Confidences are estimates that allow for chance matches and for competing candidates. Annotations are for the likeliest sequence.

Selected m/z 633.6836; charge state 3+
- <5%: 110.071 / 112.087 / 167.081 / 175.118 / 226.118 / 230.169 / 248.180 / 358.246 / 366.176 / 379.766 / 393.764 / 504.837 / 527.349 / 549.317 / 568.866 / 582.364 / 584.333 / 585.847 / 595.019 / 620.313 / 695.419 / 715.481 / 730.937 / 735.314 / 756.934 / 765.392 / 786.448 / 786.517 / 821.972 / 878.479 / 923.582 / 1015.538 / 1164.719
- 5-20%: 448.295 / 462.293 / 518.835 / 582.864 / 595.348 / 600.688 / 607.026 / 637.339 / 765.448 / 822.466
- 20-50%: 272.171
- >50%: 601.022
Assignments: y1 +R (175.118) | y2 +P (272.171) | y6 (735.314) | b2 +[TMT6plex]-K[TMT6plex]Q (715.481) | b2^2 (358.246) | b3 +A (786.517) | b3^2 (393.764) | b4 +H (923.582) | b4^2 (462.293) | b5^2 +L (518.835) | b6 +Q (1164.719) | b6^2 (582.864) | b8^2 +PQ (695.419) | b9^2 +A (730.937) | y6-98 (637.339) | y7-98 (765.392) | y8-98 (878.479) | y9-98 (1015.538) | b10-98^2 (765.448) | parent-98^3 (601.022) | int. QP (226.118) | imm H (110.071) | imm R-17 (112.087) | cleaved tag (230.169)
Leading candidate: [TMT6plex]-K[TMT6plex]QAHLQPQAS[Phospho]PR [0.99]
Mods: a TMT 6/10/11-plex tag on the N-terminus, a TMT 6/10/11-plex tag on K1 and phosphorylation on S10 | Chemical formula: C74[13C]8H138N23[15N]2O24P | Cleavages seen: 9 of 11 | Protein: Tyrosine-protein phosphatase non-receptor type 13 isoform X1 (ptpn13, A0AB32T9N8) | Location: 1608-1619 | Residues the ladder does not order: K1-Q2, P7-Q8

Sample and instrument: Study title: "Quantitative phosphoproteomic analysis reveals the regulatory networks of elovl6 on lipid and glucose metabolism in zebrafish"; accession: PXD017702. The material is from Danio rerio. Sample details: material: liver; extract: IMAC phosphopeptide enrichment; tmt mix: wild type and elovl6 knockout livers. Peptides were produced with trypsin as the protease. Spectra were recorded on Q Exactive Plus using HCD fragmentation.